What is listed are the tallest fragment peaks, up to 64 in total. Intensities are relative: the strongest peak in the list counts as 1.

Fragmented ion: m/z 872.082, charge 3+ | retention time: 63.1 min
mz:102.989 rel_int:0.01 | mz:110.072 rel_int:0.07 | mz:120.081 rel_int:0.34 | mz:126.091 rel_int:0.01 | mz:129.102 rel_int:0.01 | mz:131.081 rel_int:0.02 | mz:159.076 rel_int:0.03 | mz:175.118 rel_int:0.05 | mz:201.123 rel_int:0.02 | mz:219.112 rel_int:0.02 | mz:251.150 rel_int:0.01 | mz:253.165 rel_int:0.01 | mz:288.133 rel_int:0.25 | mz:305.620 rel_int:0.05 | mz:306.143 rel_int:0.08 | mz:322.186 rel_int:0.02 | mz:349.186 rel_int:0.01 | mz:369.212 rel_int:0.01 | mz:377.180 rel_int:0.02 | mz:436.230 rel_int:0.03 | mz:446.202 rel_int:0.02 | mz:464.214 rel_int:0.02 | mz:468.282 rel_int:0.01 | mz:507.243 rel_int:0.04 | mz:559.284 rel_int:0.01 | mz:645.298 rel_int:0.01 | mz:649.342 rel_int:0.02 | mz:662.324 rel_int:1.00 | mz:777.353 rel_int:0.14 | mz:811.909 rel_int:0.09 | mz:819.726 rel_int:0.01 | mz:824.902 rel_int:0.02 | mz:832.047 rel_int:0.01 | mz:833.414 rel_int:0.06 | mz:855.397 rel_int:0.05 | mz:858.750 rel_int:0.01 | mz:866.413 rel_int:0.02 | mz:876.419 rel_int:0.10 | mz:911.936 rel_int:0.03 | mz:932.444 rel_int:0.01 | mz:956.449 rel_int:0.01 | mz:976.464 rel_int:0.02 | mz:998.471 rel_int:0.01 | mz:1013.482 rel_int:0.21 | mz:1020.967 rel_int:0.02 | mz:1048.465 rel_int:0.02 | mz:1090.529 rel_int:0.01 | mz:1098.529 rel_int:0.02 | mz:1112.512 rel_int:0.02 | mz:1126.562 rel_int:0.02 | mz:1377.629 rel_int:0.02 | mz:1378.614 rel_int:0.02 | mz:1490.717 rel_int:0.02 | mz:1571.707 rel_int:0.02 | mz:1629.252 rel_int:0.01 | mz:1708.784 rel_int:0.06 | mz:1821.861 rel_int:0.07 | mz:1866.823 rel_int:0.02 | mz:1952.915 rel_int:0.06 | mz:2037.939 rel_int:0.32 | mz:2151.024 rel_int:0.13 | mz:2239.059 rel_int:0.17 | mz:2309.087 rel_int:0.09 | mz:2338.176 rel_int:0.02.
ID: GTFASLSELHC[+57.0215]DK[+42.0106]LHVDPENFR 0.99
Intensity explained: 80%
Backbone bonds with an ion: 16 of 21
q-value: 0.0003
Fragment assignments: y5 (662.324), imm(F) (120.081), y16 (2037.939), b3-H2O (288.133), y8 (1013.482), y6 (777.353), y17 (2151.024), y7 (876.419), y19 (2309.087), b3 (306.143), imm(H) (110.072), y14 (1821.861), y13 (1708.784), b17 (1952.915), y1 (175.118), y8++ (507.243), y3 (436.230), b2 (159.076), y2 (322.186), b4 (377.180), b5-H2O (446.202), precursor-NH3+++ (866.413), int(FA) (219.112), b5 (464.214), a2 (131.081), y9 (1126.562), y12 (1571.707), int(SL) (201.123), y5-NH3 (645.298), b6-H2O (559.284), a4 (349.186), imm(K(ac)-NH3) (126.091), int(LH) (251.150)

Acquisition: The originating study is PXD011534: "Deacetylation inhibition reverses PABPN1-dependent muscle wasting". Species of origin: Mus musculus. The sample: genotype: PABPN1 knockdown (shRNA); extract: acetyl-lysine peptide enrichment. Protein cleavage by trypsin. These spectra were measured on Q Exactive.